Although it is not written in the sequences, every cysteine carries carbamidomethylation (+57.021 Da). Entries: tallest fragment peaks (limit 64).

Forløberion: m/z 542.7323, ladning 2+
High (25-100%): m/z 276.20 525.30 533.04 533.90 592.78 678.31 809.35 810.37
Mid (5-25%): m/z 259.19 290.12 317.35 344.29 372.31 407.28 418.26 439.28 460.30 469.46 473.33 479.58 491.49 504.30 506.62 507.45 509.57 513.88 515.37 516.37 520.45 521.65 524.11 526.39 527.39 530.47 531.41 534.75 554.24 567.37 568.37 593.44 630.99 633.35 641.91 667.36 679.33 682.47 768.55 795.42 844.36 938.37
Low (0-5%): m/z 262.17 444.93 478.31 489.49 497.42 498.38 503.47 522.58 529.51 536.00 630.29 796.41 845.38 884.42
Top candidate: CEQIDYEK
Conf.: good
Mods: only the fixed ones
Formula: C45H69N11O18S
Matched intensity: 38%
Bond coverage: 6 of 7
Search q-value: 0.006
Precursor neutral mass: 1083.450 Da
Order taken from the database: C1-E2
Matched peaks:
m/z 533.90: p-H2O^2
m/z 809.35: b6
m/z 276.20: y2
m/z 810.37: b6 isotope
m/z 795.42: y6
m/z 554.24: y4
m/z 259.19: y2-NH3
m/z 667.36: y5
m/z 439.28: y3
m/z 290.12: b2
m/z 418.26: b3
m/z 938.37: b7
m/z 796.41: y6 isotope
m/z 262.17: a2

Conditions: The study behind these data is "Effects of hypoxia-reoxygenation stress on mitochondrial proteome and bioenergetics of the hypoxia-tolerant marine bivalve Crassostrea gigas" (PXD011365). This sample is of Magallana gigas origin. Sample conditions: material: gill mitochondria; extract: phosphoprotein-enriched mitochondrial proteins. The peptides result from digestion with trypsin. Ions fragmented via CID. Fragment tolerance: 0.5 m/z.